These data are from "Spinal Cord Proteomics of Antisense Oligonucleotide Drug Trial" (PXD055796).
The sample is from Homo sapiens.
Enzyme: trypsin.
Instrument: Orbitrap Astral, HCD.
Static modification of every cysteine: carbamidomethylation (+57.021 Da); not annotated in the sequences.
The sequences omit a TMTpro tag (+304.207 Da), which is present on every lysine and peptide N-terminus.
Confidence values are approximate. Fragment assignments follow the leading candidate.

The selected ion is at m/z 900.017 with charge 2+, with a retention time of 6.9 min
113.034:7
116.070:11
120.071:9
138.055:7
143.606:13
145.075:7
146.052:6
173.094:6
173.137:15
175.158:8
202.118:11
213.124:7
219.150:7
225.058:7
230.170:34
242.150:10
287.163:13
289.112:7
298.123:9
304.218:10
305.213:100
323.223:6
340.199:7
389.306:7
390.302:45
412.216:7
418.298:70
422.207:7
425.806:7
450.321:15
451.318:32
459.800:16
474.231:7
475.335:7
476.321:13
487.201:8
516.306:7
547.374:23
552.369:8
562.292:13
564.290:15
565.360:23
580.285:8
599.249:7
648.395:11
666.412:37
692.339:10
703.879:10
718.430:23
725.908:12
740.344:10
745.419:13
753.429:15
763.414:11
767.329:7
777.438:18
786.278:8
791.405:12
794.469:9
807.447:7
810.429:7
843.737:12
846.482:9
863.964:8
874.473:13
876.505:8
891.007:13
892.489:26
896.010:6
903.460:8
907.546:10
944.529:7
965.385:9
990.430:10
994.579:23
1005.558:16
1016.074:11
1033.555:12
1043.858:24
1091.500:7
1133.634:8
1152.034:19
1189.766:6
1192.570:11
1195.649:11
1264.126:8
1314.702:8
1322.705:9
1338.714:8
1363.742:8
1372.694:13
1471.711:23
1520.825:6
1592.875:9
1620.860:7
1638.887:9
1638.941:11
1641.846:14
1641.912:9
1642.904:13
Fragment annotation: 305.213 [whole tag], 418.298 [b1], 390.302 [a1], 666.412 [y3], 451.318 [y1], 892.489 [b5], 718.430 [b3], 565.360 [y2], 994.579 [y6], 777.438 [y4-NH3], 1005.558 [b6], 891.007 [precursor-H2O^2], 874.473 [b5-H2O], 1195.649 [y8], 648.395 [y3-H2O], 907.546 [y5], 794.469 [y4], 1133.634 [b7], 1363.742 [y9-H2O], 289.112 [internal-NSS]
Rank 1: IWNSSLQTNK, probability 0.99
Chemical formula: C68[13C]14H133N17[15N]4O23; Theoretical neutral mass: 1798.0234 Da; Bonds covered: 9 of 9; Source protein: Carnitine O-acetyltransferase (CRAT, P43155); Observed mass: 1798.019 Da